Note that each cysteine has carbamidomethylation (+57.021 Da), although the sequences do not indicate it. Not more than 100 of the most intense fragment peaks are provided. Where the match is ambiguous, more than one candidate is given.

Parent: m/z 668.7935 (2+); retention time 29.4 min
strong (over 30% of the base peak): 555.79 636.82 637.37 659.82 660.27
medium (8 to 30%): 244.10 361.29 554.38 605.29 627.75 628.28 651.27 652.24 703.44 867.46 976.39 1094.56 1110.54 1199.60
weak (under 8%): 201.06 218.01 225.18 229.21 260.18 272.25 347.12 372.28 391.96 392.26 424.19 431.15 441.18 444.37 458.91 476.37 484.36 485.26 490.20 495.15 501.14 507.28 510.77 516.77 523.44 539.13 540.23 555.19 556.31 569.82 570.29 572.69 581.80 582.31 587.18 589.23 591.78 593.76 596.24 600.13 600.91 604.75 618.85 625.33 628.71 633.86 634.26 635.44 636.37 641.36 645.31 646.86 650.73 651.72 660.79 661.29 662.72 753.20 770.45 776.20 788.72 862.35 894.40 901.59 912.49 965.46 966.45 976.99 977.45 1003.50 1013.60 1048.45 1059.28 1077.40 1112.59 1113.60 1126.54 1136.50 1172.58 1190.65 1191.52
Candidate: HSM[+15.9949]M[+15.9949]DNLDTLK, 99%
Formula: C53H89N15O21S2 | Mass error: -5.6 ppm | Bonds covered: 8 of 10 | Observed mass: 1335.572 Da
Ions assigned: 225.18 (b2); 260.18 (y2); 361.29 (y3); 372.28 (b3); 476.37 (y4); 501.14 (b4-H2O); 634.26 (b5); 635.44 (b5 M+1); 659.82 (precursor-H2O++); 703.44 (y6); 965.46 (y8); 976.39 (b8); 1077.40 (b9); 1094.56 (y9-H2O); 1112.59 (y9); 1113.60 (y9 M+1); 1172.58 (b10-H2O); 1190.65 (b10); 1191.52 (b10 M+1); 1199.60 (y10)

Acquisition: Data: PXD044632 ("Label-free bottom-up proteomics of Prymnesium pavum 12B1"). Sample species: Prymnesium parvum. Sample conditions: strain: 12B1; material: lyophilized cell pellet; extract: tryptic peptides (urea/SDS lysate). Proteolysis: trypsin. Measured on Orbitrap Fusion (CID). The fragment scans are low resolution (about ±0.5 m/z).